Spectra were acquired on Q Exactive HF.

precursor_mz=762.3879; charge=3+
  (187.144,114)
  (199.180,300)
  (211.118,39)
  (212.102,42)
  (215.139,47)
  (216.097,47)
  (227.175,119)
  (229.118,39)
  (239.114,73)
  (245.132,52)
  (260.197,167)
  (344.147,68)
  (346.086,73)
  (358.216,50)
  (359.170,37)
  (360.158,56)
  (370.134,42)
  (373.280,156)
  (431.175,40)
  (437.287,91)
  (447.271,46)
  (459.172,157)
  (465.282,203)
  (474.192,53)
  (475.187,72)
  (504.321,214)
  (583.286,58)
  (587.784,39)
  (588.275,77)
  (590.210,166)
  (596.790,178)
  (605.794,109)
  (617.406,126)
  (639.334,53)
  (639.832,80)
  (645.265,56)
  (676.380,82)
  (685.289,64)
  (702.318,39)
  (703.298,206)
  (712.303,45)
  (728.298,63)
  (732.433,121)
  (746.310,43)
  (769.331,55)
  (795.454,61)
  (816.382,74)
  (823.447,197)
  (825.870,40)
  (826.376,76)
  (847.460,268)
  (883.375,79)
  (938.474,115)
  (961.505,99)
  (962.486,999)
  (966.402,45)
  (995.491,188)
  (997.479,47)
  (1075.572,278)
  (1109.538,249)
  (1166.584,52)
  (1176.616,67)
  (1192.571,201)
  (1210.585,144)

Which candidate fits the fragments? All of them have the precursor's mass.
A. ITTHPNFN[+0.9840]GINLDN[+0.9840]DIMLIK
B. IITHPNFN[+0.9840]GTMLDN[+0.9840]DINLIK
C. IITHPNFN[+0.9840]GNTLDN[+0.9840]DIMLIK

C, that is, IITHPNFN[+0.9840]GNTLDN[+0.9840]DIMLIK.

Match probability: 99%
Interpreted peaks:
y3^2+ 187.144
a2 199.180
internal TH-CO 211.118
internal PN 212.102
internal IT 215.139
internal NT 216.097
b2 227.175
internal LD 229.118
internal TH 239.114
internal IM 245.132
y2 260.197
internal LDN[+0.9840] 344.147
internal DN[+0.9840]D 346.086
internal IML 358.216
internal PNF 359.170
internal DIM 360.158
y3 373.280
a4 437.287
b4-H2O 447.271
internal LDN[+0.9840]D 459.172
b4 465.282
internal PNFN[+0.9840] 474.192
internal N[+0.9840]DIM 475.187
y4 504.321
b11-H2O^2+ 596.790
b11^2+ 605.794
y5 617.406
internal PNFN[+0.9840]GN 645.265
b6 676.380
y6 732.433
a7 795.454
b7 823.447
b15-H2O^2+ 825.870
b15-H2O^2+ isotope 826.376
y7 847.460
b8 938.474
y8 962.486
b9 995.491
y9 1075.572
b10 1109.538
y10 1176.616
b11-H2O 1192.571
b11 1210.585